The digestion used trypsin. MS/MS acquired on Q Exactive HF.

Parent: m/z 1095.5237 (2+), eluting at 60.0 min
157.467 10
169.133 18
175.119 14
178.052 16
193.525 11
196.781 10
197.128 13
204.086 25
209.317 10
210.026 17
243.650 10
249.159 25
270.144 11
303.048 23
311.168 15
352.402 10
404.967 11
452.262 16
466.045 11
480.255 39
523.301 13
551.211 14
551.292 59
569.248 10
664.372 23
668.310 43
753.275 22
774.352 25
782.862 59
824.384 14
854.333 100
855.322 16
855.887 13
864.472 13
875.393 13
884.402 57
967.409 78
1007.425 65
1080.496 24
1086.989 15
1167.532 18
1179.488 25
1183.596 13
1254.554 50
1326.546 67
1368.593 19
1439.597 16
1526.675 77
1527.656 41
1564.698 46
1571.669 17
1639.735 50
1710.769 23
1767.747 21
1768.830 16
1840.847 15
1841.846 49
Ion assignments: y1 = 175.119 | a5 = 452.262 | b5 = 480.255 | b6 = 551.292 | y4 = 569.248 | b7 = 664.372 | y5 = 668.310 | y15++ = 855.887 | b9 = 864.472 | y8 = 1007.425 | prec-NH3++ = 1086.989 | y10 = 1179.488 | b12 = 1183.596 | y11 = 1326.546 | y13 = 1526.675 | y14 = 1639.735 | y15 = 1710.769
Candidate peptides:
#1 ALASHALSIFGDHSDVYAC(+57.02)R | strong, 90%
Calculated mass: 2189.0324 Da | Matched intensity: 36% | Bond coverage: 9 of 19 | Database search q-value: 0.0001 | Neutral mass: 2189.033 Da